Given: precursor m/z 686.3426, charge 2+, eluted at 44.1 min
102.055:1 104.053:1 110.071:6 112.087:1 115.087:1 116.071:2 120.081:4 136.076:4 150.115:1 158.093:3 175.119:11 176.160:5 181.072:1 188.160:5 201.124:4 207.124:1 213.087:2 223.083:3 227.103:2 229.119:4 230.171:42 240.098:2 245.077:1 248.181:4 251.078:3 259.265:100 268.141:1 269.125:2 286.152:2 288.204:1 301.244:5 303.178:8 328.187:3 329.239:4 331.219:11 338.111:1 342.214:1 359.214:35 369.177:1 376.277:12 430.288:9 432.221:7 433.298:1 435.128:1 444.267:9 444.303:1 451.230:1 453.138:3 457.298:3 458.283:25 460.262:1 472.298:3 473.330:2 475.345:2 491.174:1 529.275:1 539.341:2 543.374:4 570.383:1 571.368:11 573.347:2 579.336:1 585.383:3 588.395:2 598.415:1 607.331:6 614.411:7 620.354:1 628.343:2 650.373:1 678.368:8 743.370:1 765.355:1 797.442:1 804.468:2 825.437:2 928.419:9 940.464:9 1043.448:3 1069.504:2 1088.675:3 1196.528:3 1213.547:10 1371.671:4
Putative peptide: [+229.1629]-VDYAFN[+0.9840]EQR (99%)
Chemical formula: C58[13C]4H91N14[15N]O20; Protein match: Protein-arginine kinase (mcsB, P37570); Neutral mass: 1370.671 Da; Residues whose order the peaks leave open: none
Marked peaks: 102.055 -> imm E | 112.087 -> imm R-17 | 120.081 -> imm F | 136.076 -> imm Y | 158.093 -> y1-17 | 175.119 -> y1 | 230.171 -> intact tag | 286.152 -> y2-17 | 301.244 -> a1 | 303.178 -> y2 | 329.239 -> b1 | 432.221 -> y3 | 444.267 -> b2 | 579.336 -> a3 | 607.331 -> b3 | 650.373 -> a4 | 678.368 -> b4 | 765.355 -> y6 | 797.442 -> a5 | 825.437 -> b5 | 928.419 -> y7 | 940.464 -> b6 | 1043.448 -> y8 | 1069.504 -> b7 | 1371.671 -> parent

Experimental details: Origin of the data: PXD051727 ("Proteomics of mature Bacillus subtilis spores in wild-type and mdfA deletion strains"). The sample under study is from Bacillus subtilis PY79. Recorded for this sample: strain: PY79; material: mature spores; extract: high pH reversed-phase peptide fraction; fraction: 1. Digested with trypsin. Tandem mass spectra were obtained on Orbitrap Fusion.